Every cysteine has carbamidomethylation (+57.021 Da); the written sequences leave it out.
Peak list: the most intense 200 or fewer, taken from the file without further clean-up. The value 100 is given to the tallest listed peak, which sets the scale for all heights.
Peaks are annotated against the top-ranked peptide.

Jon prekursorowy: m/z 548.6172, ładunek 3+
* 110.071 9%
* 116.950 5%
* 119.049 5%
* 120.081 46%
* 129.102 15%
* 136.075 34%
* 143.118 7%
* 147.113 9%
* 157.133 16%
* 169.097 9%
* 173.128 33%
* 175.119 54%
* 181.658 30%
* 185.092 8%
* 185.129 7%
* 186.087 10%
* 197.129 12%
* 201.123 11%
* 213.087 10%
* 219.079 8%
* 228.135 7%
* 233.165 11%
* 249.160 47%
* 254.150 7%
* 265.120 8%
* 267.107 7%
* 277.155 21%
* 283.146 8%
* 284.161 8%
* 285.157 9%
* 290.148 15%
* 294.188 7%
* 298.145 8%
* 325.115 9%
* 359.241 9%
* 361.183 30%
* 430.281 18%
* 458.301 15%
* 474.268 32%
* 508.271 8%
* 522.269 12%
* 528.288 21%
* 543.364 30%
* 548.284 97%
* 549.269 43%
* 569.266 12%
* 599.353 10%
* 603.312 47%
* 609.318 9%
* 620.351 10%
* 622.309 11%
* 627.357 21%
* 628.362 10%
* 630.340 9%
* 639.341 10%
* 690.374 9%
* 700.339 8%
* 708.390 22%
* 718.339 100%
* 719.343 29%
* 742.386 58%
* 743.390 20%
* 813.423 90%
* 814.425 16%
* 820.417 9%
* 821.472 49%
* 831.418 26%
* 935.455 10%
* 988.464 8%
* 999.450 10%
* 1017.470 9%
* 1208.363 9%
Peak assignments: 718.339: y6, 813.423: b8, 742.386: b7, 175.119: y1, 603.312: y5, 474.268: y4, 361.183: y3, 719.343: y6 iso1, 831.418: y7, 528.288: b5, 627.357: b6, 743.390: b7 iso1, 157.133: int. AL-CO, 814.425: b8 iso1, 290.148: y2, 628.362: b6 iso1, 285.157: int. NIG, 185.129: int. AL, 228.135: int. NI
ID: SRNIGVDALDELADR (firm, 99%)
Modifications: none | Monoisotopic mass: 1642.8275 Da | Backbone bonds with an ion: 10 of 14 | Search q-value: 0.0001 | Organism: Mycobacterium tuberculosis | Precursor neutral mass: 1642.830 Da

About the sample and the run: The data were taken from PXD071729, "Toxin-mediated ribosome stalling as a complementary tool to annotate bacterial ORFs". Sample species: Mycobacterium tuberculosis H37Rv. enzyme=trypsin. Spectra from Orbitrap Eclipse.